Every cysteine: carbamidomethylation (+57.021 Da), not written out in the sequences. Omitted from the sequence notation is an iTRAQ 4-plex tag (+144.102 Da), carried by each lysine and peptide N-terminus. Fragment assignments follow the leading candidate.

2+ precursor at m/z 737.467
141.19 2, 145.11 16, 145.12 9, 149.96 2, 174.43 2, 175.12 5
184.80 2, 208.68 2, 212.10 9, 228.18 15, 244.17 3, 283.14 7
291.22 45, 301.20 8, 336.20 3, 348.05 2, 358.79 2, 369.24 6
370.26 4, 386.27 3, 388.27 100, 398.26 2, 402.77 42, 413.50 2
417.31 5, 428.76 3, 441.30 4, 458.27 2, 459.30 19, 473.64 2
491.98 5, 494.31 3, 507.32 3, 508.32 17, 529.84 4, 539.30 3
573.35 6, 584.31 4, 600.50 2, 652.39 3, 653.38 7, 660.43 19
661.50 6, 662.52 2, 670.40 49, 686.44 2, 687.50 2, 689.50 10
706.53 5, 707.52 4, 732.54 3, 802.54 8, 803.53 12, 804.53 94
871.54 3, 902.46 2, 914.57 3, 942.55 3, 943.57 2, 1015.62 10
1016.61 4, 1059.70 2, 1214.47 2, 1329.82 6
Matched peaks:
- 291.22: y1
- 388.27: y2
- 459.30: y3
- 573.35: y4
- 670.40: y5
- 417.31: b1
- 689.50: b2
- 804.53: b3
- 1015.62: b5
- 508.32: b5++
- 370.26: y2-H2O
- 441.30: y3-H2O
- 653.38: y5-NH3
- 661.50: a2
- 212.10: internal PN
- 283.14: internal PNA
Top candidate: KKDPNAPK (almost certain)
Modified residues: only the fixed ones; Elemental formula: C55[13C]12H116N16[15N]4O16; Theoretical neutral mass: 1472.9162 Da; Bonds covered: 7 of 7; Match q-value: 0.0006

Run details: The sample was obtained from Homo sapiens. Sample details: strain: HCT116; material: cells; health: colorectal cancer; itraq mix: metastatic clone (116, 117) vs non-metastatic parent clone (114, 115). The sample was digested using trypsin. The experiment used LTQ Orbitrap Velos as its mass spectrometer.